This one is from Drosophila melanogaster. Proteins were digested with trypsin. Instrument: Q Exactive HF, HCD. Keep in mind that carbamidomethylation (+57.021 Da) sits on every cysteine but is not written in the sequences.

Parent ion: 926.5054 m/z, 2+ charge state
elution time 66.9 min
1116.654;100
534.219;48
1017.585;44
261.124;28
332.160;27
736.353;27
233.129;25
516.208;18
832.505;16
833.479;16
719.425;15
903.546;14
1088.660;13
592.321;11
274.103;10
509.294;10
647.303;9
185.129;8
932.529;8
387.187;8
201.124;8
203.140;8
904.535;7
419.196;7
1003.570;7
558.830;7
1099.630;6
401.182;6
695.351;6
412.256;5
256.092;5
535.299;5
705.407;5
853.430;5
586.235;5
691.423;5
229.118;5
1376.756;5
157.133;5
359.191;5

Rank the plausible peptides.
LAVGAIGHLANVPYASDLA, probability 99%

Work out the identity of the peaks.
a2: 157.133
b2: 185.129
internal-DL-CO: 201.124
y2: 203.140
internal-DL: 229.118
internal-PY-CO: 233.129
internal-ASD-H2O: 256.092
internal-PY: 261.124
internal-ASD: 274.103
internal-PYA: 332.160
y4-H2O: 387.187
b5: 412.256
internal-PYAS: 419.196
b11^2+: 509.294
internal-PYASD: 534.219
b12^2+: 558.830
internal-PYASDL: 647.303
a8: 691.423
b8: 719.425
y7: 736.353
b9: 832.505
b10: 903.546
b11: 1017.585
a12: 1088.660
b12-NH3: 1099.630
b12: 1116.654
b14: 1376.756

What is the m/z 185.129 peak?
Assignment for m/z 185.129: b2, i.e. the first 2 residues (LA), charge 1+.

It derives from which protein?
AT02348p (UQCR-C2, Q9VV75), residues 422 to 440.